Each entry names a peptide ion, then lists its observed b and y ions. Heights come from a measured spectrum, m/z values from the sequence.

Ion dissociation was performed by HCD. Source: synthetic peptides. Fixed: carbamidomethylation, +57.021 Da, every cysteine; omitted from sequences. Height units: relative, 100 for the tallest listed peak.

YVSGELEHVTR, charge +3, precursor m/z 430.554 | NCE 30
m/z 175.1190 intensité 8 = y1
m/z 256.6506 intensité 11 = y4++
m/z 263.1390 intensité 12 = b2
m/z 276.1666 intensité 15 = y2
m/z 321.1719 intensité 4 = y5++
m/z 375.2350 intensité 22 = y3
m/z 377.7140 intensité 16 = y6++
m/z 442.2352 intensité 10 = y7++
m/z 470.7460 intensité 26 = y8++
m/z 512.2939 intensité 51 = y4
m/z 514.2620 intensité 100 = y9++
m/z 563.7962 intensité 10 = y10++
m/z 641.3365 intensité 45 = y5
m/z 754.4206 intensité 28 = y6
m/z 883.4632 intensité 5 = y7
m/z 940.4847 intensité 5 = y8
m/z 1027.5167 intensité 6 = y9

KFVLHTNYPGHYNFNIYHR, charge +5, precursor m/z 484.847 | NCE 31
m/z 156.5926 intensité 2 = y2++
m/z 175.1190 intensité 42 = y1
m/z 238.1242 intensité 10 = y3++
m/z 294.6663 intensité 5 = y4++
m/z 312.1779 intensité 69 = y2
m/z 363.7185 intensité 1 = b6++
m/z 375.2391 intensité 2 = b3
m/z 420.7400 intensité 6 = b7++
m/z 432.2279 intensité 3 = b11+++
m/z 473.2302 intensité 3 = y11+++
m/z 475.2412 intensité 100 = y3
m/z 486.5823 intensité 2 = b12+++
m/z 488.3231 intensité 7 = b4
m/z 502.2716 intensité 6 = b8++
m/z 524.5966 intensité 20 = b13+++
m/z 563.7751 intensité 6 = y8++
m/z 573.6194 intensité 7 = b14+++
m/z 588.3253 intensité 19 = y4
m/z 625.3820 intensité 2 = b5
m/z 632.3045 intensité 6 = y9++
m/z 647.8382 intensité 7 = b11++
m/z 702.3682 intensité 15 = y5
m/z 709.3416 intensité 17 = y11++
m/z 729.3699 intensité 4 = b12++
m/z 786.3913 intensité 9 = b13++
m/z 790.8733 intensité 2 = y12++
m/z 849.4366 intensité 8 = y6
m/z 859.9255 intensité 2 = b14++
m/z 916.9470 intensité 3 = b15++
m/z 963.4796 intensité 7 = y7
m/z 1126.5428 intensité 4 = y8

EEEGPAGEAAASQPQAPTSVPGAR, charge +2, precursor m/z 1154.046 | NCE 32
m/z 175.1190 intensité 5 = y1
m/z 400.2303 intensité 58 = y4
m/z 499.2987 intensité 5 = y5
m/z 586.3307 intensité 5 = y6
m/z 613.2464 intensité 2 = b6
m/z 670.2679 intensité 2 = b7
m/z 784.4312 intensité 42 = y8
m/z 799.3104 intensité 6 = b8
m/z 855.4683 intensité 15 = y9
m/z 870.3476 intensité 5 = b9
m/z 941.3847 intensité 6 = b10
m/z 960.4821 intensité 3 = y21++
m/z 983.5269 intensité 2 = y10
m/z 1012.4218 intensité 6 = b11
m/z 1080.5796 intensité 100 = y11
m/z 1099.4539 intensité 2 = b12
m/z 1208.6382 intensité 14 = y12
m/z 1227.5125 intensité 5 = b13
m/z 1295.6703 intensité 29 = y13
m/z 1366.7074 intensité 31 = y14
m/z 1437.7445 intensité 23 = y15
m/z 1508.7816 intensité 21 = y16
m/z 1637.8242 intensité 4 = y17
m/z 1694.8456 intensité 12 = y18
m/z 1862.9355 intensité 2 = y20

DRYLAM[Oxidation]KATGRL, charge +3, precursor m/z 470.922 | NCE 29
m/z 132.1019 intensité 2 = y1
m/z 272.1353 intensité 4 = b2
m/z 310.1635 intensité 4 = b5++
m/z 323.2057 intensité 12 = y6++
m/z 345.2245 intensité 12 = y3
m/z 383.6812 intensité 4 = b6++
m/z 396.7234 intensité 8 = y7++
m/z 432.2420 intensité 4 = y8++
m/z 435.1987 intensité 6 = b3
m/z 446.2722 intensité 70 = y4
m/z 447.7287 intensité 2 = b7++
m/z 483.2473 intensité 16 = b8++
m/z 517.3093 intensité 100 = y5
m/z 548.2827 intensité 18 = b4
m/z 570.3157 intensité 4 = y10++
m/z 619.3198 intensité 46 = b5
m/z 645.4042 intensité 26 = y6
m/z 766.3552 intensité 22 = b6

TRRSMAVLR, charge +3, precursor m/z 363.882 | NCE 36
m/z 175.1190 intensité 100 = y1
m/z 207.6322 intensité 16 = b3++
m/z 251.1482 intensité 8 = b4++
m/z 258.1561 intensité 6 = b2
m/z 288.2030 intensité 57 = y2
m/z 316.6685 intensité 11 = b5++
m/z 338.6942 intensité 12 = y6++
m/z 352.1870 intensité 32 = b6++
m/z 387.2714 intensité 49 = y3
m/z 401.7213 intensité 11 = b7++
m/z 416.7447 intensité 9 = y7++
m/z 458.3085 intensité 66 = y4
m/z 589.3490 intensité 13 = y5
m/z 676.3810 intensité 12 = y6
m/z 703.3668 intensité 6 = b6
m/z 802.4352 intensité 2 = b7

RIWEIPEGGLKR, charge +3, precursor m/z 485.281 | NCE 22
m/z 175.1190 intensité 2 = y1
m/z 265.6741 intensité 13 = y5++
m/z 293.1608 intensité 4 = b4++
m/z 349.7029 intensité 3 = b5++
m/z 378.7218 intensité 100 = y7++
m/z 398.2292 intensité 2 = b6++
m/z 435.2638 intensité 7 = y8++
m/z 456.2718 intensité 2 = b3
m/z 473.3195 intensité 2 = y4
m/z 530.3409 intensité 12 = y5
m/z 585.3143 intensité 35 = b4
m/z 659.3835 intensité 6 = y6
m/z 698.3984 intensité 32 = b5
m/z 756.4363 intensité 24 = y7
m/z 924.4938 intensité 3 = b7

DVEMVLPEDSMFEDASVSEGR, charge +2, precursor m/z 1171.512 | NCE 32
m/z 175.1190 intensité 6 = y1
m/z 215.1026 intensité 21 = b2
m/z 232.1404 intensité 9 = y2
m/z 344.1452 intensité 83 = b3
m/z 361.1830 intensité 2 = y3
m/z 448.2150 intensité 17 = y4
m/z 475.1857 intensité 73 = b4
m/z 547.2834 intensité 6 = y5
m/z 574.2542 intensité 38 = b5
m/z 634.3155 intensité 8 = y6
m/z 687.3382 intensité 6 = b6
m/z 705.3526 intensité 29 = y7
m/z 820.3795 intensité 11 = y8
m/z 828.3463 intensité 13 = y15++
m/z 884.8884 intensité 6 = y16++
m/z 949.4221 intensité 12 = y9
m/z 1096.4906 intensité 14 = y10
m/z 1227.5310 intensité 5 = y11
m/z 1314.5631 intensité 18 = y12
m/z 1429.5900 intensité 10 = y13
m/z 1558.6326 intensité 4 = y14
m/z 1637.6709 intensité 6 = b14
m/z 1655.6853 intensité 100 = y15
m/z 1768.7694 intensité 21 = y16
m/z 1867.8379 intensité 3 = y17

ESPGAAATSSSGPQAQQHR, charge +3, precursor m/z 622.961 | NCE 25
m/z 217.0819 intensité 12 = b2
m/z 548.2681 intensité 12 = y10++
m/z 591.7842 intensité 18 = y11++
m/z 642.3080 intensité 47 = y12++
m/z 677.8265 intensité 94 = y13++
m/z 713.3451 intensité 100 = y14++
m/z 748.8636 intensité 24 = y15++
m/z 777.3744 intensité 41 = y16++
m/z 825.9008 intensité 82 = y17++

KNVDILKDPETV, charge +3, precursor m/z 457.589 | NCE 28
m/z 118.0863 intensité 72 = y1
m/z 219.1339 intensité 65 = y2
m/z 229.1239 intensité 2 = b4++
m/z 243.1452 intensité 5 = b2
m/z 342.2136 intensité 10 = b3
m/z 445.2293 intensité 3 = y4
m/z 457.2405 intensité 44 = b4
m/z 457.7633 intensité 13 = y8++
m/z 463.7689 intensité 35 = b8++
m/z 512.2953 intensité 14 = b9++
m/z 570.3246 intensité 41 = b5
m/z 576.8166 intensité 100 = b10++
m/z 627.3405 intensité 55 = b11++
m/z 683.4086 intensité 22 = b6
m/z 688.3512 intensité 10 = y6
m/z 801.4352 intensité 3 = y7
m/z 811.5036 intensité 4 = b7
m/z 926.5306 intensité 10 = b8

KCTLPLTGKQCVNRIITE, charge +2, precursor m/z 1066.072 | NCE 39
m/z 148.0604 intensité 17 = y1
m/z 249.1081 intensité 32 = y2
m/z 289.1329 intensité 95 = b2
m/z 390.1806 intensité 56 = b3
m/z 475.2762 intensité 100 = y4
m/z 503.2646 intensité 46 = b4
m/z 600.3174 intensité 17 = b5
m/z 631.3774 intensité 24 = y5
m/z 745.4203 intensité 46 = y6
m/z 814.9431 intensité 22 = y14++
m/z 844.4887 intensité 29 = y7
m/z 871.4706 intensité 17 = b8
m/z 1004.5193 intensité 61 = y8
m/z 1132.5779 intensité 66 = y9
m/z 1260.6729 intensité 29 = y10
m/z 1317.6943 intensité 83 = y11
m/z 1418.7421 intensité 49 = y12
m/z 1628.8789 intensité 51 = y14

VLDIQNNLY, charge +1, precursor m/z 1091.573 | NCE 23
m/z 328.1867 intensité 5 = b3
m/z 441.2708 intensité 7 = b4
m/z 523.2511 intensité 5 = y4
m/z 569.3293 intensité 19 = b5
m/z 651.3097 intensité 26 = y5
m/z 683.3723 intensité 16 = b6
m/z 764.3937 intensité 7 = y6
m/z 797.4152 intensité 38 = b7
m/z 879.4207 intensité 3 = y7
m/z 910.4993 intensité 100 = b8

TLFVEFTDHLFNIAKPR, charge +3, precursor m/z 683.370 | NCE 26
m/z 175.1190 intensité 4 = y1
m/z 215.1390 intensité 33 = b2
m/z 272.1717 intensité 3 = y2
m/z 362.2074 intensité 17 = b3
m/z 400.2667 intensité 2 = y3
m/z 461.2758 intensité 3 = b4
m/z 471.3038 intensité 5 = y4
m/z 548.3247 intensité 4 = y9++
m/z 584.3879 intensité 1 = y5
m/z 590.3184 intensité 2 = b5
m/z 605.8382 intensité 2 = y10++
m/z 656.3621 intensité 7 = y11++
m/z 698.4308 intensité 3 = y6
m/z 729.8962 intensité 20 = y12++
m/z 794.4175 intensité 41 = y13++
m/z 843.9517 intensité 43 = y14++
m/z 845.4992 intensité 3 = y7
m/z 917.4860 intensité 100 = y15++
m/z 958.5833 intensité 1 = y8
m/z 1095.6422 intensité 1 = y9